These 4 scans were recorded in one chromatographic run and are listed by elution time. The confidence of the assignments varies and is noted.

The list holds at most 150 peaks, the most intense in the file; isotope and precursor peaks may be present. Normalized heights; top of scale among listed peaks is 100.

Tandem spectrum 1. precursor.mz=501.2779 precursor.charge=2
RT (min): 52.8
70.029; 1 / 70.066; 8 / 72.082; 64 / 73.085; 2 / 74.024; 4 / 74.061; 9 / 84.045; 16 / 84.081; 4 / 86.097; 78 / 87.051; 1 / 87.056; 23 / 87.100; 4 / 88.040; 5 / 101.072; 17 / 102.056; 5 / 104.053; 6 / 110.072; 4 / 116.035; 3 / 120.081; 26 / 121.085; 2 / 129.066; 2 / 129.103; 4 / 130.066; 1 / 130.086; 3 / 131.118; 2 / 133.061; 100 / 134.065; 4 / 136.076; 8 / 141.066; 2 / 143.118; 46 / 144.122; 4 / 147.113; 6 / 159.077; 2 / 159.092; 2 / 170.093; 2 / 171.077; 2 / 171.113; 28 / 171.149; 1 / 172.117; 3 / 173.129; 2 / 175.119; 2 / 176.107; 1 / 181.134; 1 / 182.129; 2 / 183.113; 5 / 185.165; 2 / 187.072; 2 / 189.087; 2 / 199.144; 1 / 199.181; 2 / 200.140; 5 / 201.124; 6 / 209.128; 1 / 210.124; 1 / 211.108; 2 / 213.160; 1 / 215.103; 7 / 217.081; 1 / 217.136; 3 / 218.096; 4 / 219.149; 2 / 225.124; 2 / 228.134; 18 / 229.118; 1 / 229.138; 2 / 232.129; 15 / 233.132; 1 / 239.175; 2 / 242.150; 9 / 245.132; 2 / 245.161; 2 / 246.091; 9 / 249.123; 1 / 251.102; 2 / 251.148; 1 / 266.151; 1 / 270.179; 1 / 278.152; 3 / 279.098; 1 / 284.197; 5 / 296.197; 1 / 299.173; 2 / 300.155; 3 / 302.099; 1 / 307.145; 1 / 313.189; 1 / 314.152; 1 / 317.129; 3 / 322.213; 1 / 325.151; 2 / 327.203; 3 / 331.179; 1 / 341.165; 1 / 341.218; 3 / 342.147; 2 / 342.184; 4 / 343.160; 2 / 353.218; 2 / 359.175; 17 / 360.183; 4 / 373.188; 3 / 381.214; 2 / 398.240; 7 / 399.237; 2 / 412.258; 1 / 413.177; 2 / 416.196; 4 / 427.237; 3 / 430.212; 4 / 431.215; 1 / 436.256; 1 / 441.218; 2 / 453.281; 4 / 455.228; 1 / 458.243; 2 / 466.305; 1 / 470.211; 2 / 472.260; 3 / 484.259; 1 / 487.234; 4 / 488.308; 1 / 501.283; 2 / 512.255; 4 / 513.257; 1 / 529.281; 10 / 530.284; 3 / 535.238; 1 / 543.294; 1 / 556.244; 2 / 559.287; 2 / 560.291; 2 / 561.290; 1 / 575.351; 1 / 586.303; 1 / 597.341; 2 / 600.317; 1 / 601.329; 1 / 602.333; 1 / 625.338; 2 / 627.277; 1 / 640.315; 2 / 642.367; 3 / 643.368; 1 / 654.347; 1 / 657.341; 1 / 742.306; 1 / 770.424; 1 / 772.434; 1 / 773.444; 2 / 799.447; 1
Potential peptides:
- AVINMLQVN 0.99
Elemental formula: C43H76N12O13S | Matched intensity: 69% | Bonds covered: 7 of 8 | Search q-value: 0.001 | Neutral mass: 1000.541 Da | Specificity: one end was not made by the enzyme
Fragment ions: immonium V 72.082 | immonium V isotope 73.085 | immonium Q-NH3 84.045 | immonium L/I 86.097 | immonium N 87.056 | immonium L/I isotope 87.100 | immonium Q 101.072 | immonium M 104.053 | y1-NH3 116.035 | y1 133.061 | y1 isotope 134.065 | a2 143.118 | a2 isotope 144.122 | b2 171.113 | b2 isotope 172.117 | internal VI-CO 185.165 | internal IN-CO 200.140 | internal VI 213.160 | y2-NH3 215.103 | internal ML-CO 217.136 | internal NM-CO 218.096 | internal IN 228.134 | internal IN isotope 229.138 | y2 232.129 | y2 isotope 233.132 | internal LQ 242.150 | internal ML 245.132 | internal NM 246.091 | b3 284.197 | internal VIN 327.203 | internal LQV 341.218 | y3-NH3 343.160 | internal INM 359.175 | internal MLQ 373.188 | b4-NH3 381.214 | b4 398.240 | internal VINM 458.243 | internal INML 472.260 | internal NMLQ 487.234 | a5 501.283 | b5-NH3 512.255 | b5-NH3 isotope 513.257 | b5 529.281 | b5 isotope 530.284 | b6-NH3 625.338 | b6 642.367 | b6 isotope 643.368 | b7 770.424

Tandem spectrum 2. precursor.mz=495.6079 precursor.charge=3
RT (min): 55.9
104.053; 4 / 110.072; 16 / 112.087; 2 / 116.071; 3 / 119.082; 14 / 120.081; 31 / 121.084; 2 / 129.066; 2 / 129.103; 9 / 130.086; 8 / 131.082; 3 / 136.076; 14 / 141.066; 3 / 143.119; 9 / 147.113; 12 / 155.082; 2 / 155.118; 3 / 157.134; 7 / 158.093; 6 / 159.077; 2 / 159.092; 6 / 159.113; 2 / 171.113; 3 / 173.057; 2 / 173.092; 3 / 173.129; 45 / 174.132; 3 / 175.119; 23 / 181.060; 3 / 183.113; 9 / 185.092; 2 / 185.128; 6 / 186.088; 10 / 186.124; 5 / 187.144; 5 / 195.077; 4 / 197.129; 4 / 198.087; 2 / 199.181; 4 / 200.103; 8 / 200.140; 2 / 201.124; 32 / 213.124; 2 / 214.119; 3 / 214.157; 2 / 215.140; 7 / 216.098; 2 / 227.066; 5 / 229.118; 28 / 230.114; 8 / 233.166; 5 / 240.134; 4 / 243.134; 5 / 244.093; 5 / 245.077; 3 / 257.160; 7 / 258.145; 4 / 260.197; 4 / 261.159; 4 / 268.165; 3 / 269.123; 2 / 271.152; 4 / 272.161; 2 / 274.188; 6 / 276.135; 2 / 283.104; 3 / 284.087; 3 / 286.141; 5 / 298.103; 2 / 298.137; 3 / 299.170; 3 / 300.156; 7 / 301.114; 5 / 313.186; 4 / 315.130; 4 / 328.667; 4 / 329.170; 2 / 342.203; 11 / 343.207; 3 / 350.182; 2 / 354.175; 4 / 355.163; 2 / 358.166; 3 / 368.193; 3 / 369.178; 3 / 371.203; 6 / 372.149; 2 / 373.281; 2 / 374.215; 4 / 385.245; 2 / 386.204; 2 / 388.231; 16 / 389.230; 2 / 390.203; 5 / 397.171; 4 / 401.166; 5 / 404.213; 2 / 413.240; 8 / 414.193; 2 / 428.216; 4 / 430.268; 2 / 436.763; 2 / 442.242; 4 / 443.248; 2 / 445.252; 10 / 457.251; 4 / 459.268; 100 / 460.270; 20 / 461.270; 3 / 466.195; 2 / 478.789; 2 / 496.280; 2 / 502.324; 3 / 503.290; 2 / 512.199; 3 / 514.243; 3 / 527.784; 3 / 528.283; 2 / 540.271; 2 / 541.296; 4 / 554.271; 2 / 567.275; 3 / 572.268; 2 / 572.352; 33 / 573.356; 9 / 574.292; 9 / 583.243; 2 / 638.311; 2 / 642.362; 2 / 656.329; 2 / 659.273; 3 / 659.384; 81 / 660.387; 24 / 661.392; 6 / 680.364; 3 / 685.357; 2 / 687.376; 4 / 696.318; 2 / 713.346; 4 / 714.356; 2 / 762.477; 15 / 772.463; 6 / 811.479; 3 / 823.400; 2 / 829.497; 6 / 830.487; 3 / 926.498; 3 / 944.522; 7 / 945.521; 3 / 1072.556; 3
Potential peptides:
- IDLAQDGLSIANVR 0.99
Elemental formula: C63H109N19O22 | Matched intensity: 58% | Bonds covered: 12 of 13 | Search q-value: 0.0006 | Neutral mass: 1483.802 Da
Fragment ions: immonium R-NH3 112.087 | internal GL-CO 143.119 | internal LA-CO 157.134 | y1-NH3 158.093 | internal GL 171.113 | internal DG 173.057 | y1 175.119 | internal LA 185.128 | internal AN 186.088 | internal NV-CO 186.124 | internal AQ 200.103 | a2 201.124 | internal NV 214.119 | internal QD-CO 216.098 | b2 229.118 | internal GLS-H2O 240.134 | internal QD 244.093 | y2-NH3 257.160 | internal GLS 258.145 | internal SIA 272.161 | y2 274.188 | internal DGL 286.141 | internal IAN 299.170 | internal DLA 300.156 | internal QDG 301.114 | internal LAQ 313.186 | internal AQD 315.130 | b3 342.203 | b3 isotope 343.207 | y3-NH3 371.203 | internal AQDG 372.149 | a4 385.245 | internal SIAN 386.204 | y3 388.231 | b4 413.240 | internal DLAQ 428.216 | y4-NH3 442.242 | y4-NH3 isotope 443.248 | y4 459.268 | y4 isotope 460.270 | y4 2nd isotope 461.270 | y10-H2O++ 527.784 | y10-H2O++ isotope 528.283 | b5 541.296 | y5 572.352 | y5 isotope 573.356 | b6-H2O 638.311 | y6-NH3 642.362 | b6 656.329 | y6 659.384 | y6 isotope 660.387 | y6 2nd isotope 661.392 | a7 685.357 | b7-NH3 696.318 | b7 713.346 | b7 isotope 714.356 | y7 772.463 | y8-H2O 811.479 | y8 829.497 | y9-H2O 926.498 | y9 944.522 | y9 isotope 945.521

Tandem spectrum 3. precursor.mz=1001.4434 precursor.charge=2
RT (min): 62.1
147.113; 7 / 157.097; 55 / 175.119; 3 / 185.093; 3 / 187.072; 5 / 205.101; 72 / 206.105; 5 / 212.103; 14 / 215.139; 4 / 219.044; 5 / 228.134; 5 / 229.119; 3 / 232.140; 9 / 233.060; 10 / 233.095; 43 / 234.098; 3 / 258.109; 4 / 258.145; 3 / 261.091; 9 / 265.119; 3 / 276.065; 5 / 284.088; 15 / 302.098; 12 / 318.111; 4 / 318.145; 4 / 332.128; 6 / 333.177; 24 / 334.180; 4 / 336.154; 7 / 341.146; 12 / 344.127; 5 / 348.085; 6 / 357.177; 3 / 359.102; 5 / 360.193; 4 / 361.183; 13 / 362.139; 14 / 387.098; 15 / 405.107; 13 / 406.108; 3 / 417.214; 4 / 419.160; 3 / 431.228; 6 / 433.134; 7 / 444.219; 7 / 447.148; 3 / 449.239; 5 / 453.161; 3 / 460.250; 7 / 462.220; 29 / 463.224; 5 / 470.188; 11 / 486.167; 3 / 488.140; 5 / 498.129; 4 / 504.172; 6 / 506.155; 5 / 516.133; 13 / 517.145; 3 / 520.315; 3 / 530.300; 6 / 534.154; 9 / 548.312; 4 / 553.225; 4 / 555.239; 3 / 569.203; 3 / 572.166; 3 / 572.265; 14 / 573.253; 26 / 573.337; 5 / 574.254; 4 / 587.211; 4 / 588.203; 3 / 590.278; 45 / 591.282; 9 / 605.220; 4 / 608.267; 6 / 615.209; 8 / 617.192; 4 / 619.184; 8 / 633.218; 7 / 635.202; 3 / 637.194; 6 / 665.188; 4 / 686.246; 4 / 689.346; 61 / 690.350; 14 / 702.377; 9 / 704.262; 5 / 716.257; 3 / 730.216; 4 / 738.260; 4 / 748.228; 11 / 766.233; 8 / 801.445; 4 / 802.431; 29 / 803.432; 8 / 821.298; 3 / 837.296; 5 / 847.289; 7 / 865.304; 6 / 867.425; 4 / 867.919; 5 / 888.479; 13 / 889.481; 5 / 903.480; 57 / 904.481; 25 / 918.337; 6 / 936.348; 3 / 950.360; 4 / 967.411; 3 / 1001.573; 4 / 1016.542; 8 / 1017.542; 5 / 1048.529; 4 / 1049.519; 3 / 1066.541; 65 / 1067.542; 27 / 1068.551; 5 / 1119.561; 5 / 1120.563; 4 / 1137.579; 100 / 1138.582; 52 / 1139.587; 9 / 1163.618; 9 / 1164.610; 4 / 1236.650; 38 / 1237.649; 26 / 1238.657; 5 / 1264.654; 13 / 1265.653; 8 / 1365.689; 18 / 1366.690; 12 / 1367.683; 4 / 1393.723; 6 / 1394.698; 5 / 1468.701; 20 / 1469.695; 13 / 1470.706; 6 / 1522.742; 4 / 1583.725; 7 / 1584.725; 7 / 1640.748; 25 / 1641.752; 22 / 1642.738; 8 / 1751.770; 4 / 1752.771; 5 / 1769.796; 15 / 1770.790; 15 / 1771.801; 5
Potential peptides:
- TMEGDCEVAYTIVQEGEK 0.99
Elemental formula: C83H132N20O33S2 | Matched intensity: 73% | Bonds covered: 15 of 17 | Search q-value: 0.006 | Neutral mass: 2000.872 Da
Fragment ions: y1 147.113 | internal EG 187.072 | a2 205.101 | a2 isotope 206.105 | internal TI 215.139 | internal DC 219.044 | internal VQ 228.134 | internal EV 229.119 | internal CE 233.060 | b2 233.095 | b2 isotope 234.098 | internal QE 258.109 | y2-H2O 258.145 | internal ME 261.091 | internal YT 265.119 | internal GDC 276.065 | internal EGD-H2O 284.088 | internal EGD 302.098 | internal MEG 318.111 | internal AYT-H2O 318.145 | internal CEV 332.128 | y3 333.177 | y3 isotope 334.180 | internal AYT 336.154 | b3-H2O 344.127 | internal DCE 348.085 | internal VQE 357.177 | b3 362.139 | internal EGDC 405.107 | internal EGDC isotope 406.108 | b4 419.160 | internal AYTI 449.239 | y4 462.220 | y4 isotope 463.224 | y5-H2O 572.265 | y5-NH3 573.253 | y5-NH3 isotope 574.254 | y5 590.278 | y5 isotope 591.282 | b6-H2O 619.184 | b6 637.194 | y6 689.346 | y6 isotope 690.350 | b7-H2O 748.228 | b7 766.233 | y7 802.431 | y7 isotope 803.432 | b8-H2O 847.289 | b8 865.304 | y8 903.480 | y8 isotope 904.481 | b9-H2O 918.337 | b9 936.348 | y9-H2O 1048.529 | y9-NH3 1049.519 | y9 1066.541 | y9 isotope 1067.542 | y9 2nd isotope 1068.551 | y10-H2O 1119.561 | y10-H2O isotope 1120.563 | y10 1137.579 | y10 isotope 1138.582 | y10 2nd isotope 1139.587 | y11 1236.650 | y11 isotope 1237.649 | y11 2nd isotope 1238.657 | y12 1365.689 | y12 isotope 1366.690 | y12 2nd isotope 1367.683 | y13 1468.701 | y13 isotope 1469.695 | y13 2nd isotope 1470.706 | y14 1583.725 | y14 isotope 1584.725 | y15 1640.748 | y15 isotope 1641.752 | y16-H2O 1751.770 | y16-NH3 1752.771 | y16 1769.796 | y16 isotope 1770.790 | y16 2nd isotope 1771.801

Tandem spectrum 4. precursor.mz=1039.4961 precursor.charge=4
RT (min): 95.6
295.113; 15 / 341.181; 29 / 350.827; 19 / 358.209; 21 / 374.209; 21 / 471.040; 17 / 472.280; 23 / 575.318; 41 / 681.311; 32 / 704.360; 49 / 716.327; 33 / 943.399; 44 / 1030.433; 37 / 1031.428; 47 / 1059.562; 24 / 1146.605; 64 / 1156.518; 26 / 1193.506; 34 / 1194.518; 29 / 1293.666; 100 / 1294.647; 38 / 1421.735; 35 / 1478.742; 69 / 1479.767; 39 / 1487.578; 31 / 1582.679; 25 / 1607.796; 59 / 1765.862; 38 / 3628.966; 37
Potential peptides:
- GDSFLNVGIQQNVLDVLETQPSTPIYMYSFDYC(+57.02)NPK at M+2 0.25
- GDSFLN(+0.98)VGIQQNVLDVLETQPSTPIYMYSFDYC(+57.02)NPK at M+1 0.15
- GDSFLNVGIQQN(+0.98)VLDVLETQPSTPIYMYSFDYC(+57.02)NPK at M+1 0.15
Neutral mass: 4153.955 Da (M+2 peak)
Fragment ions (best match): y3-NH3 341.181 | y3 358.209 | internal PIY 374.209 | y5 681.311 | b7-NH3 716.327 | y7 943.399 | y8 1030.433 | y8 isotope 1031.428 | y9 1193.506 | y9 isotope 1194.518 | y11 1487.578 | y12-H2O 1582.679

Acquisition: For digestion, trypsin was used. Dissociation method: HCD.